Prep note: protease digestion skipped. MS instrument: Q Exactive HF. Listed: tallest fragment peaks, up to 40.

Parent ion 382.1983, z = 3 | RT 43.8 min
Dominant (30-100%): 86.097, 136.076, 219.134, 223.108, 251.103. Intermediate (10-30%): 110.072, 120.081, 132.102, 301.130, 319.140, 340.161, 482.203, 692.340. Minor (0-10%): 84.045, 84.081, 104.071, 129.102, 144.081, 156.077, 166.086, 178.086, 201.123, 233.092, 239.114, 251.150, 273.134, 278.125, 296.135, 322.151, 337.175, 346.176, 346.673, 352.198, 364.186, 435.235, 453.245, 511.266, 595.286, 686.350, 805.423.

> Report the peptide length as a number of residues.
Number of residues: 9.

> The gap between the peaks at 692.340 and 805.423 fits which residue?
Subtraction gives 113.083, which matches the residue mass of leucine or isoleucine (L/I) (113.084).

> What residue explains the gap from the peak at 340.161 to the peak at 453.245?
The observed gap, 113.084, agrees with the residue mass of leucine or isoleucine (L/I), 113.084.

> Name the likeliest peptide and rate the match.
TTHLPLYHY
Match probability: 99%
Other contenders: none close

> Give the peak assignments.
86.097 is L/I immonium; 110.072 is H immonium; 136.076 is Y immonium; 301.130 is y2-H2O; 319.140 is y2; 322.151 is b3-H2O; 340.161 is b3; 346.673 is y5²⁺; 352.198 is internal THL; 435.235 is b4-H2O; 453.245 is b4; 482.203 is y3; 511.266 is internal PLYH; 595.286 is y4; 692.340 is y5; 805.423 is y6

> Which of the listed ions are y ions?
y2, y3, y4, y5 and y6.

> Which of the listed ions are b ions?
b3 and b4.